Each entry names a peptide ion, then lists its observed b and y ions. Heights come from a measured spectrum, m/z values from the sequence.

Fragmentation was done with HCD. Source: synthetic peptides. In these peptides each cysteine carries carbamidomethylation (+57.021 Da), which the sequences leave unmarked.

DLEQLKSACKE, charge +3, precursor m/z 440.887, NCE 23
148.060; 4 = y1,
229.118; 14 = b2,
254.115; 1 = y4^2,
276.155; 2 = y2,
297.631; 1 = y5^2,
358.161; 1 = b3,
361.679; 3 = y6^2,
418.221; 4 = y7^2,
436.186; 2 = y3,
482.250; 13 = y8^2,
486.219; 1 = b4,
507.223; 1 = y4,
546.771; 100 = y9^2,
594.255; 8 = y5,
599.304; 1 = b5,
603.313; 4 = y10^2,
722.350; 1 = y6,
835.434; 2 = y7

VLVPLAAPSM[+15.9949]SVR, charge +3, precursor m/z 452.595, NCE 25
175.119; 14 = y1,
213.160; 100 = b2,
274.187; 8 = y2,
312.228; 13 = b3,
346.673; 18 = y6^2,
522.779; 66 = y10^2,
572.313; 22 = y11^2,
692.340; 47 = y6,
763.377; 18 = y7,
834.414; 32 = y8

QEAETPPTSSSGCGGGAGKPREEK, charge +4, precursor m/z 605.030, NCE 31
147.113; 6 = y1,
258.108; 18 = b2,
329.146; 13 = b3,
458.188; 10 = b4,
463.889; 6 = y14^3,
492.900; 10 = y15^3,
514.778; 10 = y10^2,
521.911; 7 = y16^3,
543.289; 14 = y11^2,
559.236; 39 = b5,
587.944; 8 = y18^3,
620.295; 87 = y19^3,
623.304; 30 = y12^2,
651.815; 54 = y13^2,
656.289; 14 = b6,
658.352; 26 = y5,
695.331; 66 = y14^2,
738.847; 70 = y15^2,
782.363; 100 = y16^2,
832.886; 47 = y17^2,
881.413; 49 = y18^2

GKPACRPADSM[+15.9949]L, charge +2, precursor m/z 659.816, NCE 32
132.102; 2 = y1,
186.124; 40 = b2,
279.137; 6 = y2,
283.176; 1 = b3,
354.214; 1 = b4,
366.169; 6 = y3,
520.751; 2 = b10^2,
567.258; 100 = y10^2,
594.268; 7 = b11^2,
631.305; 3 = y11^2,
649.286; 8 = y6,
670.345; 2 = b6,
805.387; 4 = y7,
953.462; 8 = b9,
965.418; 15 = y8,
1036.455; 20 = y9,
1040.494; 2 = b10,
1133.508; 91 = y10

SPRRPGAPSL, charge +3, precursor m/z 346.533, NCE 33
132.102; 50 = y1,
185.092; 4 = b2,
249.151; 6 = b4^2,
326.188; 27 = b6^2,
341.193; 3 = b3,
361.706; 100 = b7^2,
410.233; 17 = b8^2,
453.749; 30 = b9^2,
497.294; 5 = b4,
651.369; 4 = b6

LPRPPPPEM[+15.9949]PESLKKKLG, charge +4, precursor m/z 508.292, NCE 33
159.113; 6 = y3^2,
184.126; 4 = b3^2,
189.123; 8 = y2,
211.144; 12 = b2,
232.653; 100 = b4^2,
281.179; 43 = b5^2,
317.218; 18 = y3,
329.705; 12 = b6^2,
367.245; 21 = b3,
378.232; 2 = b7^2,
387.266; 5 = y7^2,
442.753; 3 = b8^2,
445.313; 10 = y4,
458.255; 3 = y12^3,
464.298; 50 = b4,
490.606; 2 = y13^3,
500.314; 35 = y9^2,
555.308; 8 = y15^3,
573.408; 8 = y5,
573.831; 22 = y10^2,
607.341; 6 = y16^3,
614.682; 3 = b16^3,
638.352; 10 = y11^2,
639.692; 26 = y17^3,
686.492; 3 = y6,
686.879; 64 = y12^2,
735.405; 13 = y13^2,
773.524; 9 = y7,
832.458; 5 = y15^2,
884.499; 4 = b8,
902.567; 2 = y8,
999.620; 29 = y9,
1146.655; 2 = y10

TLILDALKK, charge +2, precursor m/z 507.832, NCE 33
147.113; 6 = y1,
215.139; 86 = b2,
275.208; 16 = y2,
328.223; 14 = b3,
344.224; 1 = y6^2,
388.292; 5 = y3,
400.766; 18 = y7^2,
441.307; 1 = b4,
457.308; 8 = y8^2,
459.329; 15 = y4,
556.334; 2 = b5,
574.356; 28 = y5,
627.371; 1 = b6,
687.440; 67 = y6,
740.455; 1 = b7,
800.524; 100 = y7,
913.608; 3 = y8

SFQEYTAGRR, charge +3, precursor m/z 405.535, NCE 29
175.119; 12 = y1,
230.143; 3 = y4^2,
235.108; 8 = b2,
280.667; 6 = y5^2,
362.198; 24 = y6^2,
388.242; 2 = y3,
426.720; 39 = y7^2,
459.279; 3 = y4,
490.749; 100 = y8^2,
560.326; 5 = y5,
564.283; 12 = y9^2,
723.390; 4 = y6,
852.432; 1 = y7

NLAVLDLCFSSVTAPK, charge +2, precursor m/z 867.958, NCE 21
147.113; 2 = y1,
228.134; 60 = b2,
244.166; 76 = y2,
299.171; 96 = b3,
315.203; 22 = y3,
398.240; 93 = b4,
416.250; 24 = y4,
511.324; 31 = b5,
515.319; 6 = y5,
602.351; 17 = y6,
626.351; 28 = b6,
669.342; 5 = y12^2,
689.383; 28 = y7,
718.876; 12 = y13^2,
739.435; 30 = b7,
754.395; 31 = y14^2,
810.937; 4 = y15^2,
836.451; 81 = y8,
899.466; 27 = b8,
996.482; 82 = y9,
1046.534; 9 = b9,
1109.566; 33 = y10,
1133.566; 5 = b10,
1220.598; 2 = b11,
1224.593; 80 = y11,
1319.666; 6 = b12,
1337.677; 100 = y12,
1420.714; 8 = b13,
1436.745; 45 = y13,
1491.751; 16 = b14,
1507.782; 22 = y14

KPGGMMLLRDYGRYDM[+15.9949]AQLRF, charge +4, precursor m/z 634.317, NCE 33
166.086; 10 = y1,
226.155; 7 = b2,
283.176; 1 = b3,
322.187; 1 = y2,
367.197; 1 = b10^3,
391.205; 1 = y6^2,
435.271; 2 = y3,
471.238; 1 = b5,
492.778; 1 = b9^2,
530.250; 2 = y8^2,
550.291; 1 = b10^2,
563.330; 2 = y4,
585.289; 5 = b15^3,
607.302; 1 = y14^3,
631.823; 1 = b11^2,
644.996; 1 = y15^3,
657.979; 1 = b17^3,
660.334; 2 = b12^2,
688.677; 1 = y16^3,
715.363; 2 = b7,
718.343; 12 = y11^2,
732.357; 19 = y17^3,
738.360; 1 = b19^3,
751.364; 6 = y18^3,
770.371; 29 = y19^3,
775.856; 2 = y12^2,
781.403; 100 = y6,
790.394; 1 = b20^3,
802.722; 81 = y20^3,
1059.493; 1 = y8

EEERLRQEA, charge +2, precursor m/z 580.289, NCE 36
259.092; 9 = b2,
386.725; 22 = y6^2,
407.214; 34 = b6^2,
451.246; 100 = y7^2,
471.244; 23 = b7^2,
503.257; 17 = y4,
515.767; 30 = y8^2,
535.765; 50 = b8^2,
544.236; 10 = b4,
616.341; 26 = y5